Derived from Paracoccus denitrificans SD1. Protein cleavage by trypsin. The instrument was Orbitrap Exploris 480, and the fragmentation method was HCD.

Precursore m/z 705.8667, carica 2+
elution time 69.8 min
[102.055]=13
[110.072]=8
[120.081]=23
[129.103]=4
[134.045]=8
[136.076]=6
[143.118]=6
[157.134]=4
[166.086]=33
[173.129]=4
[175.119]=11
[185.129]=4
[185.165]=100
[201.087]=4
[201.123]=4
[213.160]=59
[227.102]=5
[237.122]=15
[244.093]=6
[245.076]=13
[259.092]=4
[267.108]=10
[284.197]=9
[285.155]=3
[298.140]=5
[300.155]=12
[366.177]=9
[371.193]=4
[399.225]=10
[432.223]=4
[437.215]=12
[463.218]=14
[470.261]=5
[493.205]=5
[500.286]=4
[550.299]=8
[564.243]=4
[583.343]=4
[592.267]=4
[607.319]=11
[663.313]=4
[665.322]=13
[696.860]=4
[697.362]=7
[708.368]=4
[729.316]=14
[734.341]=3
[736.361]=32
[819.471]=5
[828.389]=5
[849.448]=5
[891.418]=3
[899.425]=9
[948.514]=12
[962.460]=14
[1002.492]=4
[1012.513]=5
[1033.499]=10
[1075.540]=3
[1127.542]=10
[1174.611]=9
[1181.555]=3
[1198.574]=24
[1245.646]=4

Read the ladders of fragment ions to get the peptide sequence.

The neutral mass of the precursor (m/z 705.8667, 2+) is 1409.719 Da.

Take water plus a proton (19.018) as the start and read the y series from the C-terminus:
y1 166.086: +147.068 = F
y2 237.122: +71.036 = A
y4 463.218: +226.096 = a gap (could be E + P, in either order)
y5 592.267: +129.049 = E
y6 729.316: +137.049 = H
y7 828.389: +99.073 = V
y8 899.425: +71.036 = A
y9 1012.513: +113.088 = L/I
y10 1127.542: +115.029 = D
y11 1198.574: +71.032 = A
MH+ minus the last y ion: 212.15 = a gap (could be L/I + V, in either order)

We read the b series from the N-terminus, starting from a proton (1.007):
b2 213.160: +212.153 = a gap (could be L/I + V, in either order)
b3 284.197: +71.037 = A
b4 399.225: +115.028 = D
b6 583.343: +184.118 = a gap (could be A + L/I, in either order)
b8 819.471: +236.128 = a gap (could be H + V, in either order)
b9 948.514: +129.043 = E
b11 1174.611: +226.097 = a gap (could be E + P, in either order)
b12 1245.646: +71.035 = A
Delta mass, final b ion to full peptide (MH+ minus water): 147.07 = F

Reading, N- to C-terminus: (212.153 Da)ADLAVHE(226.097 Da)AF (unresolved stretches are given as masses). L stands for leucine or isoleucine, which have the same mass.

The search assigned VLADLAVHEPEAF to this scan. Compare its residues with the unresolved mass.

212.153: VL, 212.152 by calculation
226.097: PE, 226.095 by calculation
Its calculated mass is 1409.719 Da, and the precursor gives 1409.719.

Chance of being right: 99%
Matched peaks: {"102.055": "immonium E", "110.072": "immonium H", "120.081": "immonium F", "157.134": "LA-28 internal", "166.086": "y1", "185.129": "LA internal", "185.165": "a2", "201.087": "EA internal", "213.160": "b2", "227.102": "EP internal", "237.122": "y2", "267.108": "HE internal", "284.197": "b3", "298.140": "PEA internal", "300.155": "LAD internal", "366.177": "VHE internal", "371.193": "ADLA internal", "399.225": "b4", "437.215": "AVHE internal", "463.218": "y4", "493.205": "HEPE internal", "583.343": "b6", "592.267": "y5", "696.860": "parent-18^2", "729.316": "y6", "819.471": "b8", "828.389": "y7", "899.425": "y8", "948.514": "b9", "1012.513": "y9", "1127.542": "y10", "1174.611": "b11", "1198.574": "y11", "1245.646": "b12"}